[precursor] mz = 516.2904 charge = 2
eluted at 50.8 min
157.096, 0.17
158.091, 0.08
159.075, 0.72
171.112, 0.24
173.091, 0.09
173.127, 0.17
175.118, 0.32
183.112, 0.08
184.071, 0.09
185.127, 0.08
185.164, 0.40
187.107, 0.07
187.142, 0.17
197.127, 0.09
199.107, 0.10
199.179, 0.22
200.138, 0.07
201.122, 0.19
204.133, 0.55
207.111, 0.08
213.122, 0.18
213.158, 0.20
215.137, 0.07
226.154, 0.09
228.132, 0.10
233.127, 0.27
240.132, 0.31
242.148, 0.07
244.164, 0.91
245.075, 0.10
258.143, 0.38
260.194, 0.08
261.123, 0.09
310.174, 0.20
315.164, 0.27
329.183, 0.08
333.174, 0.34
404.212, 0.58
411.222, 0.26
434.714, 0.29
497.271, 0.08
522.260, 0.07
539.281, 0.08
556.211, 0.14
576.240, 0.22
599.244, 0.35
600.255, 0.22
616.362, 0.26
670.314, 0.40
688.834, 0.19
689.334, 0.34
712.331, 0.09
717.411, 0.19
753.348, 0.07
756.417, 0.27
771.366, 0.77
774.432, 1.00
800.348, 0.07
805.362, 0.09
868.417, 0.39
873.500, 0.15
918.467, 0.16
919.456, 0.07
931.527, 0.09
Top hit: TGVGTVIAEGK
Probability: 0.99
PTMs: none
Chemical formula: C44H78N12O16
Calculated mass: 1030.5659 Da
Share of listed intensity explained: 36%
Bonds covered: 7 of 10
Interpreted peaks:
mz,ion
159.075,b2
187.107,y2-NH3
204.133,y2
240.132,b3-H2O
258.143,b3
315.164,b4
333.174,y3
404.212,y4
497.271,b6-H2O
616.362,y6
717.411,y7
756.417,y8-H2O
774.432,y8
873.500,y9

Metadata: Proteins were digested with trypsin. Instrument = Q Exactive.